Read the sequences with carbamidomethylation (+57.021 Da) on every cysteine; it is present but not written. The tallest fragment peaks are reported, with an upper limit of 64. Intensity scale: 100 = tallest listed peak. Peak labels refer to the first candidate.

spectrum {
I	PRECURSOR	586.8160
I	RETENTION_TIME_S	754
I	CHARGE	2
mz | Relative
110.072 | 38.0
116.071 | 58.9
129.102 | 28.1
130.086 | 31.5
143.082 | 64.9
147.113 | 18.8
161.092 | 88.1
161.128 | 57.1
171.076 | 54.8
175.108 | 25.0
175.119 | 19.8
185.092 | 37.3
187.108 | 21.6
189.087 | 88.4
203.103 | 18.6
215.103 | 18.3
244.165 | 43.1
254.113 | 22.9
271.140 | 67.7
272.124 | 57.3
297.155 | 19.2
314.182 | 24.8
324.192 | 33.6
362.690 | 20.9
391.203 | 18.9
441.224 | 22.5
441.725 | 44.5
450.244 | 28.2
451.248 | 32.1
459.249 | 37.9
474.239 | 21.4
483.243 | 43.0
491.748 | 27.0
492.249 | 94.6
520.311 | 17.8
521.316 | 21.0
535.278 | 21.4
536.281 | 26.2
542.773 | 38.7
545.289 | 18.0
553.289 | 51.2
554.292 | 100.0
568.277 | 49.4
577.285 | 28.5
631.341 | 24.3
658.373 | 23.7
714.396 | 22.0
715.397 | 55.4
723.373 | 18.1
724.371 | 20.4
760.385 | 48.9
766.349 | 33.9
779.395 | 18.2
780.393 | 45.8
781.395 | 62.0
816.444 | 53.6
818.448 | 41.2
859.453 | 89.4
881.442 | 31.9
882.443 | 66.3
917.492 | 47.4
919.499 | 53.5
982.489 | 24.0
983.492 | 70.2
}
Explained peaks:
y1-H2O 129.102
y1-NH3 130.086
y1 147.113
b2-NH3 297.155
b2 314.182
y6 631.341
y7 760.385
y8 859.453
Interpretation: AK(gg)VEAAENVK 90%
Elemental formula: C49H85N15O18
Calculated monoisotopic mass: 1171.6197 Da
Precursor mass error: -1.9 ppm
Explained intensity: 11%
Bond coverage: 4 of 9
Order not fixed by the main ion series: A1-K2, A5-V9

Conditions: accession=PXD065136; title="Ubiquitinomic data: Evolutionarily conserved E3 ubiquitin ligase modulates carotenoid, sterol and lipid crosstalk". Sample source (organism): Phaffia rhodozyma. Enzyme: trypsin. Instrument: Q Exactive HF-X; fragmentation: HCD.